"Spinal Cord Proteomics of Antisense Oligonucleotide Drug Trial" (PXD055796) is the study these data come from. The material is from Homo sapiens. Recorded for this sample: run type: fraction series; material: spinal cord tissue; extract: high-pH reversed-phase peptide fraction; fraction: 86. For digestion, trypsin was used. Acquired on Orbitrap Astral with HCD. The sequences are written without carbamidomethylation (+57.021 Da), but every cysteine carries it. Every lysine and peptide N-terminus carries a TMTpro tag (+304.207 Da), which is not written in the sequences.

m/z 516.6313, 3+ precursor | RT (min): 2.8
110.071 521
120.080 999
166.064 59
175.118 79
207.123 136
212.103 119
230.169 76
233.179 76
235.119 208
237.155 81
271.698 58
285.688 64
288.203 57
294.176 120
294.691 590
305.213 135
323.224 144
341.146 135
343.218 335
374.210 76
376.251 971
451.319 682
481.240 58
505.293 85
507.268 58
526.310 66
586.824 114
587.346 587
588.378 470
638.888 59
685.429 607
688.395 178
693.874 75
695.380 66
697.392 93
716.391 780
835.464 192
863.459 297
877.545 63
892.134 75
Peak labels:
120.08  imm(F)
376.25  b1+
716.39  b4+
451.32  y1+
685.43  y3+
294.69  y2++
587.35  b3+
110.07  imm(H)
588.38  y2+
343.22  y3++
863.46  b5+
235.12  internal PH
835.46  a5+
688.40  a4+
207.12  internal PH-CO
305.21  whole tag
341.15  internal PNE
212.10  internal PN
586.82  y7++
Leading candidate: APNEFPHK
Confidence in the match: 99%
Formula: C59[13C]14H112N14[15N]4O18; Monoisotopic mass: 1546.8753 Da; Explained intensity: 84%; Cleavages seen: 6 of 7; Protein: Sorting nexin-27 (SNX27, Q96L92); Location: 333-340; Organism: Homo sapiens; Precursor neutral mass: 1546.872 Da; Termini: one end was not made by the enzyme; Residues whose order the peaks leave open: P2-N3